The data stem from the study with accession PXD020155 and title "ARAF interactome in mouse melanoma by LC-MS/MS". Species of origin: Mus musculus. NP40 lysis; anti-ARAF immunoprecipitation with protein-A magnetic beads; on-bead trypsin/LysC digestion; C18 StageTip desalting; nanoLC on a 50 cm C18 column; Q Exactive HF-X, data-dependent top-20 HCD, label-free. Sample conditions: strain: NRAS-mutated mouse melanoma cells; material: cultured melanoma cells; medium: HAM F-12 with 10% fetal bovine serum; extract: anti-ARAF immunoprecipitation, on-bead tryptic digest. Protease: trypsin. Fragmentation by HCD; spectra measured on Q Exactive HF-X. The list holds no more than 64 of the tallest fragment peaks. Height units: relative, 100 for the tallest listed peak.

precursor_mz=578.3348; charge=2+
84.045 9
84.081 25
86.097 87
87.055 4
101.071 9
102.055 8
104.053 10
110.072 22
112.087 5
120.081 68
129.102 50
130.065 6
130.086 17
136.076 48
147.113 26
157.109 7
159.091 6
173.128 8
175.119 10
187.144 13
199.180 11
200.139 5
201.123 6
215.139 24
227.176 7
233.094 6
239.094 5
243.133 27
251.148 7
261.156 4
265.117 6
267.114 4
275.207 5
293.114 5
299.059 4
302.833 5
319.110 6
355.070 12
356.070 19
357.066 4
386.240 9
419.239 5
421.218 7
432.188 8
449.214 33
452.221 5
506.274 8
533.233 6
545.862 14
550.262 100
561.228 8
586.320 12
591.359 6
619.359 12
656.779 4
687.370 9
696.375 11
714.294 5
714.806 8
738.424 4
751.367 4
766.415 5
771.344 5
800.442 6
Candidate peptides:
1) IEILTPEVNK - 0.99
Mods: none
Molecular formula: C52H90N12O17
Calculated mass: 1154.6547 Da
Intensity explained: 34%
Bond coverage: 6 of 9
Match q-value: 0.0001
Organism: Mus musculus
Measured neutral mass: 1154.655 Da
Residues the ladder does not order: I1-E2, P6-V8
Ion assignments: y1 = 147.113, y2 = 261.156, y5 = 586.320, y6 = 687.370, y7 = 800.442, b2 = 243.133, y1-H2O = 129.102, y1-NH3 = 130.086, a2 = 215.139, Imm-E-H2O = 84.045, Imm-K-NH3 = 84.081, Imm-L/I = 86.097, Imm-N = 87.055, Imm-E = 102.055